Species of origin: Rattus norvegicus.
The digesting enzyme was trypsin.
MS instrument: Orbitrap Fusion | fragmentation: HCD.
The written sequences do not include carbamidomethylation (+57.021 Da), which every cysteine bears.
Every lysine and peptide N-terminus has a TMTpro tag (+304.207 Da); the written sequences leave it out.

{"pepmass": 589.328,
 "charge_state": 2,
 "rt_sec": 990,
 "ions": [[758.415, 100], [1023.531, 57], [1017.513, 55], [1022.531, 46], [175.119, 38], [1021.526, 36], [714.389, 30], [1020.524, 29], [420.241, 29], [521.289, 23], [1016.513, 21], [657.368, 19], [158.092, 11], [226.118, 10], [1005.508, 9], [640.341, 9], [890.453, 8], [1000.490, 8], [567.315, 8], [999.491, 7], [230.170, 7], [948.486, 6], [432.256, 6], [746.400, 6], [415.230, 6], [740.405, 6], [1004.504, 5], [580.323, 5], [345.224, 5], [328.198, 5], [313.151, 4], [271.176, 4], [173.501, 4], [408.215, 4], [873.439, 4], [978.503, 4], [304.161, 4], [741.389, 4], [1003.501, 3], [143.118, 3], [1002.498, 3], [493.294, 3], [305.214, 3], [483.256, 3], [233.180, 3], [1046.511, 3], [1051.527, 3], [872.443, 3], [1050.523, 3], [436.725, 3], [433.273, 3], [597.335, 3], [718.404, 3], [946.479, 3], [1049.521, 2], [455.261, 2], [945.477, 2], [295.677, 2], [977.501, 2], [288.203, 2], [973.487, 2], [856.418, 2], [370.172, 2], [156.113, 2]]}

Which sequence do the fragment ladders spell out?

Precursor at m/z 589.328 and 2+, hence neutral mass 1176.641 Da.

y series read C-terminus first; origin at water plus a proton (19.018):
y1 175.119: +156.101 = R
y2 288.203: +113.084 = L/I
y3 345.224: +57.021 = G
y4 432.256: +87.032 = S
y6 657.368: +225.112 = a gap that may be P + Q (this step gives no order)
y7 758.415: +101.047 = T
From: last y ion; to: whole peptide (MH+); difference: 419.23 = D with the terminal +304.21

In the b series, reading runs from the N-terminus and begins at a proton (1.007):
b1 420.241: +419.234 = D with the terminal +304.21
b2 521.289: +101.048 = T
b4 746.400: +225.111 = a gap that may be P + Q (this step gives no order)
b6 890.453: +144.053 = a gap that may be G + S (this step gives no order)
Step from the last b ion to MH+ less water: 269.19 = a gap that may be L/I + R (this step gives no order)

Reading, N- to C-terminus: DT(225.111 Da)SGLR (unresolved stretches are given as masses). Leu and Ile weigh the same, so both are written L.

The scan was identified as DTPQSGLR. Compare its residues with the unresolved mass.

225.111: PQ, 225.111 by calculation
The whole peptide comes to 1176.642 Da, against 1176.641 measured.

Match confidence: 99%
Explained peaks: {"y7+": 758.415, "y1+": 175.119, "b1+": 420.241, "b2+": 521.289, "y6+": 657.368, "y1-NH3+": 158.092, "internal PQ": 226.118, "y6-NH3+": 640.341, "b6+": 890.453, "y4+": 432.256, "b4+": 746.400, "y4-NH3+": 415.230, "y7-H2O+": 740.405, "parent-H2O++": 580.323, "y3+": 345.224, "y3-NH3+": 328.198, "internal PQS": 313.151, "y2-NH3+": 271.176, "y7-NH3+": 741.389, "a2+": 493.294, "intact tag": 305.214, "internal PQSGL": 483.256, "b6-H2O+": 872.443, "a4+": 718.404, "y2+": 288.203, "internal PQSG": 370.172}